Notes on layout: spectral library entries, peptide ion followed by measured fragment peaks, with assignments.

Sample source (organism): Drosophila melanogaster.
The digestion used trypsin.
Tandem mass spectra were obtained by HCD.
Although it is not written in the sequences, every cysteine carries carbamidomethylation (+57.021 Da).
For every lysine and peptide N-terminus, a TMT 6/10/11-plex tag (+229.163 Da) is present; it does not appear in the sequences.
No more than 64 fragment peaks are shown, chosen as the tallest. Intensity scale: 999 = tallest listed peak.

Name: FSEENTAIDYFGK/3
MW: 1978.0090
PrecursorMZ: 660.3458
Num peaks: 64
110.071 244
119.049 66
120.081 818 Imm-F
136.076 999 Imm-Y
141.103 47
145.097 53 int. TA-CO
157.134 97 int. AI-CO
158.093 59
159.077 68
159.092 122
171.077 58
173.092 71 int. TA
175.087 86
175.119 286
185.129 75 int. AI
186.087 61
187.072 51
198.088 194 int. NT-H2O
201.124 80 int. ID-CO
213.087 55
215.139 62
216.098 50 int. NT
229.119 87 int. ID
230.170 643 whole tag
241.083 50
246.156 64
248.182 56
251.103 161
283.145 64
349.244 62 a1
376.276 328 y1
377.239 177 b1
433.298 967 y2
446.225 62
460.223 223
464.272 209 b2
469.228 81
482.241 66
489.362 92
560.280 93
563.340 95 y3-NH3
565.320 63 a3
580.367 665 y3
593.314 414 b3
614.388 91
616.352 95
636.347 57
694.362 134 a4
703.381 47
722.357 498 b4
743.431 210 y4
784.418 55
808.406 83 a5
836.400 466 b5
858.457 278 y5
894.429 53
909.453 89 a6
919.438 170 b6-H2O
937.449 201 b6
971.538 61 y6
980.496 60 a7
990.475 62 b7-H2O
1008.486 150 b7
1236.600 84 b9
Reliability: 99%

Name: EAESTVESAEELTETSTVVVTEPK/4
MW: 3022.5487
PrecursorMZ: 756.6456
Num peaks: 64
120.081 460
136.076 420
147.113 129
159.077 297
159.092 136
175.119 158
183.149 213
187.072 501
197.129 119
199.072 114
201.087 162
201.124 114
211.145 198
215.139 140
225.124 107
229.119 150
230.171 378 whole tag
231.098 96
237.168 111 y2 2+
241.083 77
243.134 94
244.166 89
246.157 151
248.092 106
259.093 111
288.119 111 int. AES
298.141 73
310.212 128
316.114 517
319.129 151
330.130 91 int. AEE
340.151 122
356.180 72
369.251 111
376.151 138
376.276 452 y1
401.167 74
414.720 97
447.314 336
473.330 960 y2
530.211 74
544.224 127
559.294 124 b3
560.399 389
572.364 110
602.373 99 y3
646.327 90 b4
659.467 184
685.448 92
703.421 230 y4
729.363 276 b5-H2O
747.374 406 b5
802.488 132 y5
809.381 90
836.393 82
846.443 225 b6
869.604 772
870.607 999
975.485 146 b7
1038.485 185
1062.519 88 b8
1084.701 125
1133.553 90 b9
1391.641 73 b11
Reliability: 99%

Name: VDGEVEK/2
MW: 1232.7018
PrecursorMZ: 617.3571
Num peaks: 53
106.088 45
106.117 73
111.938 47
113.074 38
114.810 40
120.739 99
122.765 41
138.601 59
138.604 64
142.530 46
147.838 43
158.093 59
160.159 49
160.746 68
162.185 40
173.150 57
174.047 52
175.119 118
176.160 94
186.153 53
188.160 137
188.656 47
212.913 55
212.922 105
212.930 273
212.936 117
224.513 46
229.186 47
229.207 44
230.170 999 whole tag
230.177 50
248.181 85
271.665 66
282.988 56
301.244 120 a1
311.053 46
329.238 57 b1
335.231 41
359.213 60
376.276 202 y1
385.990 43
424.230 48
430.991 43
444.266 204 b2
501.287 54 b3
505.318 82 y2
565.061 50
602.336 107 a4
621.709 49
630.331 213 b4
796.071 52
945.045 47
1079.590 55
Reliability: 98%

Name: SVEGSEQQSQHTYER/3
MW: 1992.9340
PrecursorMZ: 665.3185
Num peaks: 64
110.072 990 Imm-H
115.087 114
116.071 81
136.076 182 Imm-Y
158.093 84 y1-NH3
159.077 104
171.077 141
175.119 793 y1
189.087 94 int. SE-CO
198.088 100 int. QS-H2O
199.071 261 int. SE-H2O
216.098 81 int. QS
217.083 88 int. SE
221.104 180 int. HT-H2O
227.859 109
230.171 467 whole tag
237.124 112 int. TY-CO
239.114 179 int. HT
240.098 302 int. EQ-H2O
246.156 257
249.099 88
256.093 100
258.109 152 int. EQ
265.119 81 int. TY
304.162 105 y2
309.120 83
317.203 254 b1
344.164 122 y5-H2O 2+
350.147 96
353.171 201 y5 2+
388.277 119 a2
400.704 97
416.272 477 b2
436.194 89
459.278 101
467.226 381 y3
517.320 81 a3
545.314 659 b3
560.280 184
568.274 784 y4
602.336 751 b4
656.358 97
661.373 380 a5
671.358 488 b5-H2O
674.369 134
687.320 101 y5-H2O
689.368 999 b5
705.333 766 y5
790.416 473 a6
800.400 145 b6-H2O
815.380 82 y6-H2O
816.365 182 y6-NH3
818.411 931 b6
833.392 325 y6
835.438 113
903.398 97 y7-NH3
918.476 86 a7
920.424 815 y7
946.470 404 b7
1031.455 194 y8-NH3
1048.483 342 y8
1074.526 147 b8
1176.540 109 y9
1289.620 95 b10
Reliability: 99%

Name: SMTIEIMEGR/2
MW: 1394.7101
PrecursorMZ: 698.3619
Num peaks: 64
112.087 122 Imm-R-NH3
115.087 76
116.071 109
120.081 40
157.109 38 y1-H2O
158.093 200 y1-NH3
172.108 63
173.150 35
175.119 339 y1
176.160 40
186.153 47
187.144 36 int. TI-CO
188.160 50
215.114 141 y2-NH3
215.139 91 int. TI
216.098 53
217.137 43 int. IM-CO
227.860 49
230.170 377 whole tag
232.141 601 y2
233.096 82 int. MT
243.135 98 int. IE
244.093 41
245.133 45 int. IM
261.091 70 int. ME
289.208 118 a1
317.203 199 b1
326.147 94
344.157 47 y3-NH3
344.182 49 int. TIE
361.183 63 y3
420.249 85 a2
448.245 160 b2
475.197 57 y4-NH3
475.223 50 int. MTIE
492.224 73 y4
521.298 53 a3
531.282 94 b3-H2O
549.292 394 b3
605.308 285 y5
634.382 76 a4
644.364 45 b4-H2O
662.376 283 b4
676.350 38
689.359 45 precursor-H2O 2+
734.351 71 y6
763.421 93 a5
791.419 999 b5
847.435 112 y7
876.509 52 a6
886.490 31 b6-H2O
904.506 254 b6
948.485 120 y8
1035.544 76 b7
1079.522 113 y9
1164.590 35 b8
1166.558 137
1193.568 34
1220.573 56
1222.592 40
1223.581 50
1237.594 458
1240.604 190
1241.601 270
Reliability: 99%